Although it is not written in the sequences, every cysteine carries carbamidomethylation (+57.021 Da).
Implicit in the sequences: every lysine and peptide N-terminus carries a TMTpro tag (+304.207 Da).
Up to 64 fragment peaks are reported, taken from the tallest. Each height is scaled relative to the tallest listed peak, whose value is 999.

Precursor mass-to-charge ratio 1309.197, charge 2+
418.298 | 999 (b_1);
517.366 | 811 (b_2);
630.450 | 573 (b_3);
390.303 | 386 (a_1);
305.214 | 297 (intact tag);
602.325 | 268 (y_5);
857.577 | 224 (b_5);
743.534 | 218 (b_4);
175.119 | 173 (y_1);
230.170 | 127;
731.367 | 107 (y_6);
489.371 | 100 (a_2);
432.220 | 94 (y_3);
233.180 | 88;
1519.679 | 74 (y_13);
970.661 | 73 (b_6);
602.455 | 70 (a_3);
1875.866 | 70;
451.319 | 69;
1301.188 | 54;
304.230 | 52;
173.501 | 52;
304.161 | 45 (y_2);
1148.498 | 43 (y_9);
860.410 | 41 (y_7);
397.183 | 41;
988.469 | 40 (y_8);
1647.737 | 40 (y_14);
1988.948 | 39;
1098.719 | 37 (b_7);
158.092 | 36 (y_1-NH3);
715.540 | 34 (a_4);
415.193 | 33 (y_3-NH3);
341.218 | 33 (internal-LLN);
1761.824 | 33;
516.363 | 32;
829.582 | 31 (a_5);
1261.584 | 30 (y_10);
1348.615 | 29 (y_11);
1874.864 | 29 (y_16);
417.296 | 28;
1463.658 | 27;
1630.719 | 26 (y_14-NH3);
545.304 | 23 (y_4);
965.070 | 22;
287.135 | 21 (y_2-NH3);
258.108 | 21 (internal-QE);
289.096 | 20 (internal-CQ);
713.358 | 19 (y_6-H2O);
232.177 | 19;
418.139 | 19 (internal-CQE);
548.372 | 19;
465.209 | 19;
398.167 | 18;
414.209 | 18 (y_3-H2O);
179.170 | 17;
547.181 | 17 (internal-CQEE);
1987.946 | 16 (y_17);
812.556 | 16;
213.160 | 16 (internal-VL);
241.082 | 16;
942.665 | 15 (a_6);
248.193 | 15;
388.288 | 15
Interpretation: LVLLNLQGNSLCQEEGIQER, 0.99
Mods: only the fixed ones | Monoisotopic mass: 2616.3866 Da | Explained intensity: 85% | Bond coverage: 18 of 19 | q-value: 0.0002 | Protein: Geranylgeranyl transferase type-2 subunit alpha (Rabggta, Q08602) | Location: 535-554 | Species: Rattus norvegicus | Measured neutral mass: 2616.379 Da

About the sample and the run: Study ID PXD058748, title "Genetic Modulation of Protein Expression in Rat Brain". The sample was prepared from Rattus norvegicus. Conditions of this sample: material: whole brain. Digestion protease: trypsin. Acquisition details: instrument Orbitrap Fusion, fragmentation HCD.